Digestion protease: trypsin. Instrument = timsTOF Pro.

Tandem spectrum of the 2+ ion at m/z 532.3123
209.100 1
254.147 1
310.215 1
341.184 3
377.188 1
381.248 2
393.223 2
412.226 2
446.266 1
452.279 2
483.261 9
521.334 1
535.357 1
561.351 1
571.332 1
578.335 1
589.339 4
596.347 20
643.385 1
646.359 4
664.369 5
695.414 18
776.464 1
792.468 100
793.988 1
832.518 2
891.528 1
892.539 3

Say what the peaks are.
341.184: y3+, 412.226: y4+, 483.261: y5+, 596.347: y6+, 695.414: y7+, 792.468: y8+, 891.528: y9+, 446.266: y9++, 254.147: b3-H2O+, 209.100: internal-AH, 381.248: internal-PVLA, 393.223: internal-LAAH, 452.279: internal-PVLAA, 589.339: internal-PVLAAH

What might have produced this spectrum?
ATVPVLAAHGK
Posterior probability: 0.99

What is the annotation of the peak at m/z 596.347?
mz=596.347; ion=y6+; description=the last 6 residues (LAAHGK), charge 1+

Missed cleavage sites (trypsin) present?
No site was missed.

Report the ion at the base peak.
m/z: 792.468 | Ion: y8+ | Description: the last 8 residues (PVLAAHGK), charge 1+

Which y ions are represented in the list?
y3, y4, y5, y6, y7, y8 and y9.